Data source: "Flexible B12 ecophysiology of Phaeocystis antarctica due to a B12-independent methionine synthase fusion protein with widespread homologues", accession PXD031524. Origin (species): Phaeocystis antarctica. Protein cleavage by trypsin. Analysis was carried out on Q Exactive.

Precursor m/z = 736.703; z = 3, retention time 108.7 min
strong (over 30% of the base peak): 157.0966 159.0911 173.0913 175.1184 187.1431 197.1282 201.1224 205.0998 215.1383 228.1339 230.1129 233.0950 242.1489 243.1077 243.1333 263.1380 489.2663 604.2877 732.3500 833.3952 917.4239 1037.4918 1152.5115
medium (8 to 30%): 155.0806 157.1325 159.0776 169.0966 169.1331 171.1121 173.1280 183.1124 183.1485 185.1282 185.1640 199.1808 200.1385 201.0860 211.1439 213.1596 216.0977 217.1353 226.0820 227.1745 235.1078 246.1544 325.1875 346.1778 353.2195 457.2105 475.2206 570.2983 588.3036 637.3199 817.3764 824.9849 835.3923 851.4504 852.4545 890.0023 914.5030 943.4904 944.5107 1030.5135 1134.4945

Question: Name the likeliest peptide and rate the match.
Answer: TMLELLNQLDGFTQDDNIK, 99%

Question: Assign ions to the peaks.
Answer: [(205.0998, "a2"), (233.0950, "b2"), (346.1778, "b3"), (457.2105, "b4-18"), (475.2206, "b4"), (489.2663, "y4"), (570.2983, "b5-18"), (588.3036, "b5"), (604.2877, "y5"), (732.3500, "y6"), (833.3952, "y7"), (943.4904, "b8"), (1037.4918, "y9"), (1134.4945, "y10-18"), (1152.5115, "y10")]

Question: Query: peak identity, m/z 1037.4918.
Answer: The annotation at m/z 1037.4918 is y9, which stands for the last 9 residues (GFTQDDNIK), charge 1+.

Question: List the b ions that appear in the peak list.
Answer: b2, b3, b4, b5 and b8.

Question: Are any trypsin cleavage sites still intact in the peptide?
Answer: None present.

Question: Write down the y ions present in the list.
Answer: y4, y5, y6, y7, y9 and y10.